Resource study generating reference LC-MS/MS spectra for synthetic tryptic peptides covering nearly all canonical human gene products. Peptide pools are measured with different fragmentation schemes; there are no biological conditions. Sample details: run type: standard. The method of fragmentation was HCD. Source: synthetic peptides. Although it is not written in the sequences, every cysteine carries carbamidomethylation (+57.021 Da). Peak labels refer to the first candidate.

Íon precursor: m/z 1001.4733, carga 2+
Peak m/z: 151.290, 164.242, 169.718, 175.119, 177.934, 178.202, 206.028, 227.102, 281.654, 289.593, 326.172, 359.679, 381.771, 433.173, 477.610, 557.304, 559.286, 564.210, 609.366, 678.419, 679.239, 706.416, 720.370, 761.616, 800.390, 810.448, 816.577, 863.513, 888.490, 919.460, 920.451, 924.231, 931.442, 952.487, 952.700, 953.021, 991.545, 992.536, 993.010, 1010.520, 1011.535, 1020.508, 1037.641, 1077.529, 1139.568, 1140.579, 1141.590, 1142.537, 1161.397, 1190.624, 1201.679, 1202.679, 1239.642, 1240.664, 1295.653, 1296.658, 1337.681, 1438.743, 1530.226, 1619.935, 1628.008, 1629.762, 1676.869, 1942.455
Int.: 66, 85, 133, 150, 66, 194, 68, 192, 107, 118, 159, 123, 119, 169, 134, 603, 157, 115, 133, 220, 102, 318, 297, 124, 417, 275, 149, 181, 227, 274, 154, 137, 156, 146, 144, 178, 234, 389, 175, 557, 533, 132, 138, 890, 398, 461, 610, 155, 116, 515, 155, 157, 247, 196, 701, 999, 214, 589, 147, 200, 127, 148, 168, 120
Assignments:
175.119: y1
433.173: internal SMDV
557.304: y5
564.210: b5
720.370: y6
919.460: y9
1020.508: y10
1077.529: y11
1190.624: y12
1337.681: y13
1438.743: y14
Peptide: MSMDVTFLGTGAAYPSPTR [near certain, 99%]
Chemical formula: C87H136N22O28S2
Bonds covered: 9 of 18
Measured neutral mass: 2000.932 Da
Order not fixed by the main ion series: M1-V5, G11-A13, P15-T18